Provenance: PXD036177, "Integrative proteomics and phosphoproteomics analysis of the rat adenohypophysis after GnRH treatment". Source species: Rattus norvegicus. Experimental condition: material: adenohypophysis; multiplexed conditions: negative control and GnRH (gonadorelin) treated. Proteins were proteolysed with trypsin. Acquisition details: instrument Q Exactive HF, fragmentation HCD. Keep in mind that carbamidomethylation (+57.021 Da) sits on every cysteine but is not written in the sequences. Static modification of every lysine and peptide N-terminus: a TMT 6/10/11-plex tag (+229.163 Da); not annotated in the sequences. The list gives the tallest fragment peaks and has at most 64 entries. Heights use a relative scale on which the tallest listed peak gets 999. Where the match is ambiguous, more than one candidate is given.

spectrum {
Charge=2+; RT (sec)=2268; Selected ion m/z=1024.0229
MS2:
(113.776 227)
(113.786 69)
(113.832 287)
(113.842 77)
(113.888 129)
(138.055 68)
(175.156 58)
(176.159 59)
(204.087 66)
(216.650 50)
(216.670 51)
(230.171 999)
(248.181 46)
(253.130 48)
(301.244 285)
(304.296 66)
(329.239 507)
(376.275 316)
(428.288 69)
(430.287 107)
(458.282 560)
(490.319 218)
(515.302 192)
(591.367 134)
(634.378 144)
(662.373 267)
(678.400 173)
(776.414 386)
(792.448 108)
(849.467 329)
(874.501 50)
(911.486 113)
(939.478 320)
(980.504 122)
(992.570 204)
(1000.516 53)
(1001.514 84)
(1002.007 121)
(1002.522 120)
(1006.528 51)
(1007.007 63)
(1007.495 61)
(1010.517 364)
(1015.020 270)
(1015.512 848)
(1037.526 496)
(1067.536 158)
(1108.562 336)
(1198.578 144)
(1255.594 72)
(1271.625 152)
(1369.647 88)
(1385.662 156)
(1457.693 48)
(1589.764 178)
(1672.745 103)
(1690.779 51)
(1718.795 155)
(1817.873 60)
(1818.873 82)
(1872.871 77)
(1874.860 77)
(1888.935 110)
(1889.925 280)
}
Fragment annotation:
376.275 y(1)
490.319 y(2)
591.367 y(3)
678.400 y(4)
792.448 y(5)
849.467 y(6)
980.504 y(7)
1037.526 y(8)
1108.562 y(9)
1271.625 y(10)
1385.662 y(11)
1589.764 y(13)
1718.795 y(14)
329.239 b(1)
458.282 b(2)
515.302 b(3)
662.373 b(4)
776.414 b(5)
939.478 b(6)
1010.517 b(7)
1067.536 b(8)
1198.578 b(9)
1255.594 b(10)
1369.647 b(11)
301.244 a(1)
430.287 a(2)
634.378 a(4)
911.486 a(6)
1015.020 precursor-H2O²⁺
1015.512 precursor-NH3²⁺
230.171 intact tag
Interpretation: VEGFNYAGMGNSTNK [99%]
Mods: only the fixed ones
Chemical formula: C83[13C]8H141N21[15N]2O28S
Calculated monoisotopic mass: 2046.0246 Da
Error: +3.2 ppm
Bonds covered: 14 of 14
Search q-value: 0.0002
Species: Rattus norvegicus
Stretches of unproven order: none